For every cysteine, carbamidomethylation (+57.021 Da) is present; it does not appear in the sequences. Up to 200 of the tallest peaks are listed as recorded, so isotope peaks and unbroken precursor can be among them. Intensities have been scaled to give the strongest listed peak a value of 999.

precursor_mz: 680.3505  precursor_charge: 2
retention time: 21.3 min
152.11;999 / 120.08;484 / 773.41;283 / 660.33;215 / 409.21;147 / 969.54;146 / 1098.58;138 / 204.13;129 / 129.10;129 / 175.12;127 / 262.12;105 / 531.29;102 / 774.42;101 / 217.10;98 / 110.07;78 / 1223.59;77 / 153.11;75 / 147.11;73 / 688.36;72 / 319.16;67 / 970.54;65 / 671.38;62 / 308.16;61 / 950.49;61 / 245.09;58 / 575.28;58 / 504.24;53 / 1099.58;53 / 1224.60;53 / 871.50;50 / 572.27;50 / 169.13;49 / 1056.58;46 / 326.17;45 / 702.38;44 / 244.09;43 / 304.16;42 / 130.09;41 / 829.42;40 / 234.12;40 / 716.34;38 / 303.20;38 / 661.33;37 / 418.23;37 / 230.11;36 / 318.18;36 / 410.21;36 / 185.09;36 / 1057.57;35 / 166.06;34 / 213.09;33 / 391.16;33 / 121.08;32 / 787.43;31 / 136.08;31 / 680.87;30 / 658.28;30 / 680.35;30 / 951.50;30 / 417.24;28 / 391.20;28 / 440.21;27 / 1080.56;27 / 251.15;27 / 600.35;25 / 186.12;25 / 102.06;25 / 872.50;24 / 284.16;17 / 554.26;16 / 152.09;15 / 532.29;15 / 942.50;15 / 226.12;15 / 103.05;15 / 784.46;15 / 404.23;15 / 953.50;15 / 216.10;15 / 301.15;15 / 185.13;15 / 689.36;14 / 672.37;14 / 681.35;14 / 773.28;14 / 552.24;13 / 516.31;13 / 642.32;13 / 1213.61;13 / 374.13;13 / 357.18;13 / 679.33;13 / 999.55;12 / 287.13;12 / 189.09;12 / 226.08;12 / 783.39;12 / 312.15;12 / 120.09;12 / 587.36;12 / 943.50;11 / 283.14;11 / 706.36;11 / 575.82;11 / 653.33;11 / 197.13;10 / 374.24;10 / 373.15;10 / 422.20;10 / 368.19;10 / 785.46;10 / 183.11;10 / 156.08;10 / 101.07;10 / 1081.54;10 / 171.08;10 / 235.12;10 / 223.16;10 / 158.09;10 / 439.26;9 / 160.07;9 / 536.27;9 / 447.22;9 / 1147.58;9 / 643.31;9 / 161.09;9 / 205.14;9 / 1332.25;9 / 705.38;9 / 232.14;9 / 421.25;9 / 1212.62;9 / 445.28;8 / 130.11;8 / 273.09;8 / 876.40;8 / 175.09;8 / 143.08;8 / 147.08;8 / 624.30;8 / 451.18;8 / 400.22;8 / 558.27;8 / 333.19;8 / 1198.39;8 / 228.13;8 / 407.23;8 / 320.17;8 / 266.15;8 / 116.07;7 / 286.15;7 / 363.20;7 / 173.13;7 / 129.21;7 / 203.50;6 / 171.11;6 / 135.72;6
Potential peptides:
1. FNEK[Crotonyl]LENIER: 0.99
Modifications: crotonylation on K4; Formula: C60H94N16O20; Bond coverage: 9 of 9; From protein: tRNA uridine 5-carboxymethylaminomethyl modification enzyme MnmG (mnmG, Q8XAY0); Species: Escherichia coli; Observed mass: 1358.686 Da; Residues whose order the peaks leave open: none
Fragment annotation: imm(E) (102.06); imm(F) (120.08); imm(F) 13C (121.08); y1-NH3 (158.09); y1 (175.12); a2 (234.12); b2-NH3 (245.09); b2 (262.12); y2-H2O (286.15); y2-NH3 (287.13); y2 (304.16); int(LEN) (357.18); b3-H2O (373.15); b3-NH3 (374.13); b3 (391.16); y3-NH3 (400.22); y3 (417.24); int(NEK[Crotonyl]-H2O) (422.20); int(NEK[Crotonyl]) (440.21); y4 (531.29); y4 13C (532.29); y5-H2O (642.32); y5 (660.33); y5 13C (661.33); precursor^2+ (680.35); y6 (773.41); y6 13C (774.42); y7 (969.54); y7 13C (970.54); y8-H2O (1080.56); y8 (1098.58); y8 13C (1099.58); y9 (1212.62)

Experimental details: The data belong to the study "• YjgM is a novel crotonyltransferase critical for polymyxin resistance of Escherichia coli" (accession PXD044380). Sample organism: Escherichia coli. The study asks whether lysine crotonylation occurs in Escherichia coli and how the crotonyltransferase YjgM affects polymyxin resistance through crotonylation of PmrA. Crotonylated peptides were enriched from whole-cell protein digests and analysed by LC-MS/MS. Only one wild-type run is deposited here. Sample conditions: material: whole-cell protein; genotype: wild type; extract: crotonyl-lysine peptide enrichment. Digestion of the proteins employed trypsin. Acquisition details: instrument Q Exactive, fragmentation HCD.